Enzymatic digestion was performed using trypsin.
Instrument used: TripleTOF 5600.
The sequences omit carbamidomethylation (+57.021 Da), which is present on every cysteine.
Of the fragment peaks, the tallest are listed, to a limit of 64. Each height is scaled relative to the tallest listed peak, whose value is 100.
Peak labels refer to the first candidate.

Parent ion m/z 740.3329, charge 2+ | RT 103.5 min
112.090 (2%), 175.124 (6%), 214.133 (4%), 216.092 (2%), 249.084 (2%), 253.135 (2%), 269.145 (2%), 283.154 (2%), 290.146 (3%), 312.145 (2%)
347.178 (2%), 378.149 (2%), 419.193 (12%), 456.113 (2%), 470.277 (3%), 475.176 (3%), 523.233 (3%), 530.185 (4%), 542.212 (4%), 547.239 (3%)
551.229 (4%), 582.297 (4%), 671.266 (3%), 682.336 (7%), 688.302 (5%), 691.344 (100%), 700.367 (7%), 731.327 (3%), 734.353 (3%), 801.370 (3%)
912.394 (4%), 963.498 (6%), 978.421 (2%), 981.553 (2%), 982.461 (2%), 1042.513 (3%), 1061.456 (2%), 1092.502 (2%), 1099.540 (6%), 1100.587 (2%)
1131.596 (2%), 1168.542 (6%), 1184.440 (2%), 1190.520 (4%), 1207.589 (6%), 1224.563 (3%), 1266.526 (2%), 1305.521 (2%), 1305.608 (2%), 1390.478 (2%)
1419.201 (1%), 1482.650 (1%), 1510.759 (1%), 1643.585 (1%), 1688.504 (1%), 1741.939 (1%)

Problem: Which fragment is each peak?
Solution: b2 = 214.133, b3-H3PO4 = 283.154, y2 = 290.146, y3 = 419.193, b5 = 551.229, y6-NH3 = 671.266, y6 = 688.302, precursor-H3PO4++ = 691.344, precursor-H2O++ = 731.327, y7 = 801.370, y8-NH3 = 912.394, b10-H3PO4 = 963.498, y9 = 1042.513, y10 = 1099.540, y11-H3PO4 = 1168.542, b11 = 1190.520, b12-H3PO4 = 1207.589, y11 = 1266.526, b12 = 1305.521

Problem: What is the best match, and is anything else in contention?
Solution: RGS[Phospho]GIQLGPDEDR (prob. 99%)

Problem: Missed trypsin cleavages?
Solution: Yes; the enzyme missed 1, after R1.

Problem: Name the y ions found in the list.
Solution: y2, y3, y6, y7, y9, y10 and y11.

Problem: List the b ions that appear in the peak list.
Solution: b2, b5, b11 and b12.